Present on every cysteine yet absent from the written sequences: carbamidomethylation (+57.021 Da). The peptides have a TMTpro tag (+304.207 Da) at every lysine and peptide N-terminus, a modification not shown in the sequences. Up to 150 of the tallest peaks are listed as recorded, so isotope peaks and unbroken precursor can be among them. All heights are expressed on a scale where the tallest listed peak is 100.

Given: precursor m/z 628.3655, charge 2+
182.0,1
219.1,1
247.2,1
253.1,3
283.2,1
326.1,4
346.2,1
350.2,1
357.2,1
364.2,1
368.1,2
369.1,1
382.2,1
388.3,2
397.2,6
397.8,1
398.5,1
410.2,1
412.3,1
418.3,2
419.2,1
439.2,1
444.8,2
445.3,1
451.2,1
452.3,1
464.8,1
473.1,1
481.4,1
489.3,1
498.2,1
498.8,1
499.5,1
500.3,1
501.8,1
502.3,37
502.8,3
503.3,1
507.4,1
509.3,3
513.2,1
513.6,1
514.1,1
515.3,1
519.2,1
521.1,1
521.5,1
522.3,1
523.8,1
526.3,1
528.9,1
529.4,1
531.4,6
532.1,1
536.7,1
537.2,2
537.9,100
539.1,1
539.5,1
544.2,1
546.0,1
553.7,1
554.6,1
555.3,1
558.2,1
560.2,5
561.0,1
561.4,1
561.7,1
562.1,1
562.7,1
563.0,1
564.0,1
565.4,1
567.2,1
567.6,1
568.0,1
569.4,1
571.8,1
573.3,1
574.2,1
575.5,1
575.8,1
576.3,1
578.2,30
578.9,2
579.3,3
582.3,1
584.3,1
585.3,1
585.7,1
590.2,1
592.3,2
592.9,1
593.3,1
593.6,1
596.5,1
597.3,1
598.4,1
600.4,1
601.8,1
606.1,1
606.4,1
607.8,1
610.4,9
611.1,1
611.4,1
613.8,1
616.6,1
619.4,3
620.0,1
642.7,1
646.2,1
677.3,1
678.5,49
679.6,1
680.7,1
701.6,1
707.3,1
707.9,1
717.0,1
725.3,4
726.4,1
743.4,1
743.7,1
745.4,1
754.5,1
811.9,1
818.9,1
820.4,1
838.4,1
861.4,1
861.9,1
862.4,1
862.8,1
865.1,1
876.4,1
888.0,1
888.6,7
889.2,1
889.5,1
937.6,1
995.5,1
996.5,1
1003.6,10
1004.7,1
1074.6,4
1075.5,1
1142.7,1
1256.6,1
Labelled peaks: {"253.1": "y2", "578.2": "y5", "725.3": "y6", "531.4": "b2", "678.5": "b3", "888.6": "b5", "1003.6": "b6", "1074.6": "b7", "560.2": "y5-H2O", "619.4": "precursor-H2O(2+)", "561.0": "y5-H2O M+1", "679.6": "b3 M+1", "726.4": "y6 M+1", "1004.7": "b6 M+1", "1075.5": "b7 M+1"}
Candidate peptides:
- LLFPLDAY 0.99
Calculated mass: 1254.7185 Da
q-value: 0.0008
Organism: Streptomyces formicae
Precursor neutral mass: 1254.716 Da
Residues the ladder does not order: L1-L2, P4-L5

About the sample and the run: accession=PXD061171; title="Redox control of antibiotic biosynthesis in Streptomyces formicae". Sample organism: Streptomyces formicae. Sample conditions: material: whole-cell biomass; medium: SFM agar; time: 5 days growth. For digestion, trypsin was used. How were the spectra acquired? On Orbitrap Eclipse, using CID. The fragment scans are low resolution (about ±0.5 m/z).